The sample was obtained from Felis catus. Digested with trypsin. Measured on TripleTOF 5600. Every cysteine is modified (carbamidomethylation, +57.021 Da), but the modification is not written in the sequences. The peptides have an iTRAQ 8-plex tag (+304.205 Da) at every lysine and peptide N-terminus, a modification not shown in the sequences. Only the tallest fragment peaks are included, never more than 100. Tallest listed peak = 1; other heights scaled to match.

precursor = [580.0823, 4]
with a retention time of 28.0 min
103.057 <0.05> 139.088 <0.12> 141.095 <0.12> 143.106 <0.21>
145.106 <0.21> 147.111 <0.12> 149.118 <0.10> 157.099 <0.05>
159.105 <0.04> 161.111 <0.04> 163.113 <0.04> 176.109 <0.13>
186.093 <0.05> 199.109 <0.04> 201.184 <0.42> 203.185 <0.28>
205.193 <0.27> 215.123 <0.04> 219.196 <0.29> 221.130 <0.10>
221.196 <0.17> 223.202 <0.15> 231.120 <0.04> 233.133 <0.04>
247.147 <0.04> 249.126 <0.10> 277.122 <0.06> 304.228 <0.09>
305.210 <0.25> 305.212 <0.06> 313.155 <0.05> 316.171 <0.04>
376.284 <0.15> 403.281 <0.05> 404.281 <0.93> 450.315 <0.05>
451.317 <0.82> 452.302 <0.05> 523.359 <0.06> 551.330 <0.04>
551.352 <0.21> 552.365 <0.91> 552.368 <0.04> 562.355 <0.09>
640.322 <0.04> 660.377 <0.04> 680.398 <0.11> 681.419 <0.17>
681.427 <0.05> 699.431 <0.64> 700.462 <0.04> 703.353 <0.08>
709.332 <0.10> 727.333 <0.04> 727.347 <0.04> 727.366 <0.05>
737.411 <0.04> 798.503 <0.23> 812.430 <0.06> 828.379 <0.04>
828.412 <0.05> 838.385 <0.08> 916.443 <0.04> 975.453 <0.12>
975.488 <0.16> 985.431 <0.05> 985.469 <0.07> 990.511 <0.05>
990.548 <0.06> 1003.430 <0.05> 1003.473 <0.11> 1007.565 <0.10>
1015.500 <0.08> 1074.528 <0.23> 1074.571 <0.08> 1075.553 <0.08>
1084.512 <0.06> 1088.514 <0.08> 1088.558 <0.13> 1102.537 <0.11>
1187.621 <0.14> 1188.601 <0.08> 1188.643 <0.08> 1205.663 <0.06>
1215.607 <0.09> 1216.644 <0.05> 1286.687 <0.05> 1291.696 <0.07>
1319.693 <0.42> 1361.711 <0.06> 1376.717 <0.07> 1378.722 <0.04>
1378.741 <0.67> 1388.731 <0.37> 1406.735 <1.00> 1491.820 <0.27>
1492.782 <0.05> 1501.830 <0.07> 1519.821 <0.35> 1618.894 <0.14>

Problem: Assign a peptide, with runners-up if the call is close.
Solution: VFEGNRPTNSIVFTK (prob. 99%)

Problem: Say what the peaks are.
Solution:
internal PT 199.11
internal FT-28 221.13
internal FT 249.13
intact tag 305.21
a1 376.28
b1 404.28
y1 451.32
a2 523.36
b2 551.35
y2 552.37
b3 680.40
y3-18 681.43
y3 699.43
b4 737.41
y4 798.50
b6-17 990.55
b6 1007.57
b8-17 1188.64
b8 1205.66
b9 1319.69
a10 1378.74
b10-18 1388.73
b10 1406.74
a11 1491.82
b11-18 1501.83
b11 1519.82
b12 1618.89

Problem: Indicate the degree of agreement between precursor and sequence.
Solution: With a calculated m/z of 580.0836, the error comes to -2.2 ppm.